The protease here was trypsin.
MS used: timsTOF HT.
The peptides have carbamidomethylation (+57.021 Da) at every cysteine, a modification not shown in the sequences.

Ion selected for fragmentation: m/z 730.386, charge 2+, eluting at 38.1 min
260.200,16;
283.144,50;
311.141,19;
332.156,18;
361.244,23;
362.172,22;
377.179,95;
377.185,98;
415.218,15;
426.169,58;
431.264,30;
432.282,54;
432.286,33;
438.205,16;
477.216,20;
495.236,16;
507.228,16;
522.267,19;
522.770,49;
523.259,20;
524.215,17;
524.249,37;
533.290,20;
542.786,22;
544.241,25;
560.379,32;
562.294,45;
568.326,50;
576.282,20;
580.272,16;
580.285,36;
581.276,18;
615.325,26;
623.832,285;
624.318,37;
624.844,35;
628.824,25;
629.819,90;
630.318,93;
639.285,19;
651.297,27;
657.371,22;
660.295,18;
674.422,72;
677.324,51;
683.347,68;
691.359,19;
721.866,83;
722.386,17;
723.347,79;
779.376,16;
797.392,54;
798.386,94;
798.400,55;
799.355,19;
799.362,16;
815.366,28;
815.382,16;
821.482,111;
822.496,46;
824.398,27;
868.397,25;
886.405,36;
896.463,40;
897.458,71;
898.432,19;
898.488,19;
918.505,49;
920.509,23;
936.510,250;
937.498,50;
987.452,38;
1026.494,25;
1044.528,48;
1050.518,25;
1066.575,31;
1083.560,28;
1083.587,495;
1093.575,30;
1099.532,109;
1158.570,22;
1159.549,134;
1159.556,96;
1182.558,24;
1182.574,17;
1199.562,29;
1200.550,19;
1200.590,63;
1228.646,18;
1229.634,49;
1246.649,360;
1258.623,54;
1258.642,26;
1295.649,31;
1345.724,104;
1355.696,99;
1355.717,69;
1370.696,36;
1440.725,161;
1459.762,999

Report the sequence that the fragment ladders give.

The precursor m/z of 730.386 at charge 2+ translates to a neutral mass of 1458.757 Da.

The y series is read from the C-terminus and starts from water plus a proton (19.018):
y2 260.200: +241.182 = a gap consistent with K + L/I
y3 361.244: +101.044 = T
y4 432.282: +71.038 = A
y5 560.379: +128.097 = K
y6 674.422: +114.043 = N
y7 821.482: +147.060 = F
y8 936.510: +115.028 = D
y9 1083.587: +147.077 = F
y10 1246.649: +163.062 = Y
y11 1345.724: +99.075 = V
Final y -> MH+: 114.04 = N

b series read N-terminus first; origin at a proton (1.007):
b(n) 377.185: +376.178 = a gap, not read here
b(n) 524.249: +147.064 = F
b(n) 639.285: +115.036 = D
b(n) 1099.532: +460.247 = a gap, not read here
From the last b ion to the whole peptide (MH+, less water): 342.22 = a gap, not read here

Sequence with mass gaps: NVYFDFNKAT<gap 241.182>.

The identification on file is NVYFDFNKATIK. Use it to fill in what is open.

241.182: IK, 241.179 by calculation
Its calculated mass is 1458.751 Da, and the precursor gives 1458.757.

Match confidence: near certain, 99%
Assigned peaks: 260.200 -> y(2), 361.244 -> y(3), 377.185 -> b(3), 426.169 -> YFD internal, 432.282 -> y(4), 507.228 -> b(4)-NH3, 524.215 -> FDFN internal, 524.249 -> b(4), 533.290 -> y(9)-H2O²⁺, 560.379 -> y(5), 615.325 -> y(10)-NH3²⁺, 623.832 -> y(10)²⁺, 639.285 -> b(5), 674.422 -> y(6), 721.866 -> prec-NH3²⁺, 821.482 -> y(7), 918.505 -> y(8)-H2O, 936.510 -> y(8), 1066.575 -> y(9)-NH3, 1083.587 -> y(9), 1099.532 -> b(9), 1182.558 -> b(10)-H2O, 1200.550 -> b(10), 1228.646 -> y(10)-H2O, 1229.634 -> y(10)-NH3, 1246.649 -> y(10), 1295.649 -> b(11)-H2O, 1345.724 -> y(11), 1459.762 -> prec